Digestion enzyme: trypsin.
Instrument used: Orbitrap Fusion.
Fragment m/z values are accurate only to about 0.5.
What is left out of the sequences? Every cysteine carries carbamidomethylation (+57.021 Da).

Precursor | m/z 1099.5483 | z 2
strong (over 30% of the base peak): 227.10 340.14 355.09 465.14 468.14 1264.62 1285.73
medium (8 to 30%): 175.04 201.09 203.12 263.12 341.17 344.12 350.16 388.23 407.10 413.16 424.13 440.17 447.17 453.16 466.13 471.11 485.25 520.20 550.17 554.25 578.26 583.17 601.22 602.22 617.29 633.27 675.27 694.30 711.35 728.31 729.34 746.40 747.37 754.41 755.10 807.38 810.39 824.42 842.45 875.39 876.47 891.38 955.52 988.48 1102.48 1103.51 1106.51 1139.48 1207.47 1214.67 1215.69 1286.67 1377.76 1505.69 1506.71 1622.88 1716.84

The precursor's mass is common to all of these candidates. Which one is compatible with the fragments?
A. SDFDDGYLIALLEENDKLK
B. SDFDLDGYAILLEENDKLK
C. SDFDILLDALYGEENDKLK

Answer: B (SDFDLDGYAILLEENDKLK). The b and y ions that match come to 10 for A, 12 for B and 10 for C.

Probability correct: 99%
Marked peaks:
y3: 388.23
y5: 617.29
y6: 746.40
y7: 875.39
y8: 988.48
y10: 1214.67
y11: 1285.73
y13: 1505.69
b2: 203.12
b3: 350.16
b4: 465.14
b5: 578.26
y4-H2O: 485.25
y6-H2O: 728.31
y6-NH3: 729.34
y15-NH3: 1716.84
b4-H2O: 447.17
b6-H2O: 675.27
a2: 175.04
a5: 550.17
b4 iso1: 466.13
y6 iso1: 747.37
y7 iso1: 876.47
y11 iso1: 1286.67